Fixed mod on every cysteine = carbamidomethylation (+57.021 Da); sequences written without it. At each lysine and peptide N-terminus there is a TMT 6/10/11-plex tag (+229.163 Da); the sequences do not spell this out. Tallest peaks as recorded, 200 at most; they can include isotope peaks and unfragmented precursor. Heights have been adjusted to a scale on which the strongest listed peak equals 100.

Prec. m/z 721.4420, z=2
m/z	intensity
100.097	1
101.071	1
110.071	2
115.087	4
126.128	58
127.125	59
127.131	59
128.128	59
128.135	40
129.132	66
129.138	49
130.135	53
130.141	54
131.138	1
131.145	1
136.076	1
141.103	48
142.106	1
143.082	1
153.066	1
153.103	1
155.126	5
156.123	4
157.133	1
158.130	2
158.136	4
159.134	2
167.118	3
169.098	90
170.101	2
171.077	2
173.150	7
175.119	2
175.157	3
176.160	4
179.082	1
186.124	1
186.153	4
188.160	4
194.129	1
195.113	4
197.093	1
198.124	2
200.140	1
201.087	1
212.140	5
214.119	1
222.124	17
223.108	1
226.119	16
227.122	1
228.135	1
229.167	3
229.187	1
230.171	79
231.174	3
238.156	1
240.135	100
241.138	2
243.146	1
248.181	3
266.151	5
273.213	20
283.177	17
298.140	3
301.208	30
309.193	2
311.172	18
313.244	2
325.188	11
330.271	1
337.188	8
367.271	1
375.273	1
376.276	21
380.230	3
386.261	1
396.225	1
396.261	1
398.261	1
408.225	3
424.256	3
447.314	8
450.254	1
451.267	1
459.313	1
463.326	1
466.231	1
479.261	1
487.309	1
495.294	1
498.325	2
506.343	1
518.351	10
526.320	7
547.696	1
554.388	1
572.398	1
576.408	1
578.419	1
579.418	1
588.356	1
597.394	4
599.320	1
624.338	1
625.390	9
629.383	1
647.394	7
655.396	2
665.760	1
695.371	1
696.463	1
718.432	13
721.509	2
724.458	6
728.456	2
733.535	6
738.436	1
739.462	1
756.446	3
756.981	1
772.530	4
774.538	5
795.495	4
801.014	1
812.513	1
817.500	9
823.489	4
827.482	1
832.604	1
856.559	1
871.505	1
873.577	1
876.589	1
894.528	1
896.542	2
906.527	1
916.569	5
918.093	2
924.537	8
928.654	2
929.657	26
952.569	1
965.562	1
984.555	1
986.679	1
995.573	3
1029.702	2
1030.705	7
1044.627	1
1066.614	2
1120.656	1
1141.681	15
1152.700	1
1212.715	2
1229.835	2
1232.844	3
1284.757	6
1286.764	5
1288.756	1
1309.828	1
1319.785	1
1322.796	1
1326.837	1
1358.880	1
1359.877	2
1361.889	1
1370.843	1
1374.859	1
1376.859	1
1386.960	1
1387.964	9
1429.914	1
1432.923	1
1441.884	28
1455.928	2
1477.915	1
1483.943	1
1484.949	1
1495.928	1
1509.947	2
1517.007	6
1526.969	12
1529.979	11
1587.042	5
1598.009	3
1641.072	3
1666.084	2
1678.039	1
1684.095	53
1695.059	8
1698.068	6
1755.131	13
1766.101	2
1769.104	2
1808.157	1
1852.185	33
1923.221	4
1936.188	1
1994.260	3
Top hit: APQVVAEAAK (firm)
Mods: only the fixed ones | Theoretical neutral mass: 1440.8706 Da | Explained intensity: 52% | Cleavages seen: 9 of 9 | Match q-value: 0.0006 | Source protein: H/ACA ribonucleoprotein complex subunit DKC1 (DKC1, O60832) | Residues whose order the peaks leave open: none
Fragment assignments:
m/z 101.071: imm. Q
m/z 126.128: tag reporter
m/z 127.125: tag reporter
m/z 127.131: tag reporter
m/z 128.128: tag reporter
m/z 128.135: tag reporter
m/z 129.132: tag reporter
m/z 129.138: tag reporter
m/z 130.135: tag reporter
m/z 130.141: tag reporter
m/z 131.138: tag reporter
m/z 131.145: tag reporter
m/z 230.171: intact tag
m/z 231.174: intact tag iso1
m/z 273.213: a1
m/z 301.208: b1
m/z 376.276: y1
m/z 398.261: b2
m/z 447.314: y2
m/z 498.325: a3
m/z 518.351: y3
m/z 526.320: b3
m/z 597.394: a4
m/z 625.390: b4
m/z 629.383: y4-18
m/z 647.394: y4
m/z 696.463: a5
m/z 718.432: y5
m/z 724.458: b5
m/z 795.495: b6
m/z 817.500: y6
m/z 896.542: a7
m/z 906.527: b7-18
m/z 916.569: y7
m/z 924.537: b7
m/z 995.573: b8
m/z 1044.627: y8
m/z 1066.614: b9
m/z 1141.681: y9
m/z 1441.884: precursor

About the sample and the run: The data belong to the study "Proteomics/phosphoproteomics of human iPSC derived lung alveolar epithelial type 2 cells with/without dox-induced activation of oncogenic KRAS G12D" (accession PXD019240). Taxon: Homo sapiens. Sample conditions: strain: iPSC line with NKX2-1 GFP and SFTPC tdTomato reporters; material: iPSC-derived alveolar epithelial type 2 cells; genotype: doxycycline-inducible KRAS G12D in AAVS1; extract: whole proteome; tmt mix: doxycycline vs vehicle. The proteins had been digested by trypsin. The peptides were measured on Q Exactive HF-X. Note that fragments of known charge are reported as if singly charged.